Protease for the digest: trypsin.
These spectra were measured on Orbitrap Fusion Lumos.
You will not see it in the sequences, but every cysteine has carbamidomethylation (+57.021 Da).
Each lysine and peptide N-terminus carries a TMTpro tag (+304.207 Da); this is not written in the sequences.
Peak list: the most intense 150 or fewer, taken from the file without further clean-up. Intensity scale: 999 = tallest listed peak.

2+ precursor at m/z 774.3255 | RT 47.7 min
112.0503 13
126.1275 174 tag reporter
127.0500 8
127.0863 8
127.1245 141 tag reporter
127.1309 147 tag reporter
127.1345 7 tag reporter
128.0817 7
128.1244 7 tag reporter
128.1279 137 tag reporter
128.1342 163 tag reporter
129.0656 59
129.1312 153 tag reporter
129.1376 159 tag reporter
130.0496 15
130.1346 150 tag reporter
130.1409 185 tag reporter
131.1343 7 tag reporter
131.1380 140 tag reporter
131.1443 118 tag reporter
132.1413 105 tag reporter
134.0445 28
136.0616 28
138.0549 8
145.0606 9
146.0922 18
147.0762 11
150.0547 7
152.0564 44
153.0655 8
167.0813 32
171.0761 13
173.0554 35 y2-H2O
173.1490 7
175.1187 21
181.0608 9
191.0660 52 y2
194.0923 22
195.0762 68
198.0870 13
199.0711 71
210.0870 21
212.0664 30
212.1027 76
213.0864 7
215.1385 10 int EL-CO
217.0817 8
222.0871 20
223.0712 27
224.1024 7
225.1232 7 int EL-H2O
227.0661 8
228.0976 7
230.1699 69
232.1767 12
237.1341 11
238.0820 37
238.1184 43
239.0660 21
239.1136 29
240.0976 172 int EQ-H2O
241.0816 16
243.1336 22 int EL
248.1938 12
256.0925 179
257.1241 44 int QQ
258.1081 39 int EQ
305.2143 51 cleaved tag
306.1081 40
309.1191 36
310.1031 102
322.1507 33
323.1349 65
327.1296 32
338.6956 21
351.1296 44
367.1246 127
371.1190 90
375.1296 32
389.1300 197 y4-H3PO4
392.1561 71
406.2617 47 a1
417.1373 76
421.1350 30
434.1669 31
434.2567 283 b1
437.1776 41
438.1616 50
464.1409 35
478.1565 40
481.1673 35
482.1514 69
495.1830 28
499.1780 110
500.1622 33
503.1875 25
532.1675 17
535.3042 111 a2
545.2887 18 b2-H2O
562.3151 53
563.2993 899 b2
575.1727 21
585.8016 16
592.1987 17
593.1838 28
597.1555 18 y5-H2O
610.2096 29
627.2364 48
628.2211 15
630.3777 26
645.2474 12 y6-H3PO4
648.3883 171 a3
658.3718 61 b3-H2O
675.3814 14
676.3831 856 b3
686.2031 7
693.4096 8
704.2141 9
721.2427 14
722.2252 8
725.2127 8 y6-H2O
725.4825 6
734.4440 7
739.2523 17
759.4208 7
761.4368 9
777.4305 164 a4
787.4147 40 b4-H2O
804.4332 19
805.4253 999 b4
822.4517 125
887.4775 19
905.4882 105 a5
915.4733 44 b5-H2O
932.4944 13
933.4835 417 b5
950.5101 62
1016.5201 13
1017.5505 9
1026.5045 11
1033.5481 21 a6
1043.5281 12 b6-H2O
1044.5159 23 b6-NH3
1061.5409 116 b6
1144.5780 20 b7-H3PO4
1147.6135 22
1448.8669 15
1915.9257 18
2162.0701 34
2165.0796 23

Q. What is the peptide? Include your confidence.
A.
1. EELEQQT[Phospho]DGD (0.99)

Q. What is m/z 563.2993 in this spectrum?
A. The ion observed at m/z 563.2993 is b2. It represents the first 2 residues (EE), charge 1+.

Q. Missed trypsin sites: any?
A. The peptide contains none.

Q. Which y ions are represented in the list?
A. y2.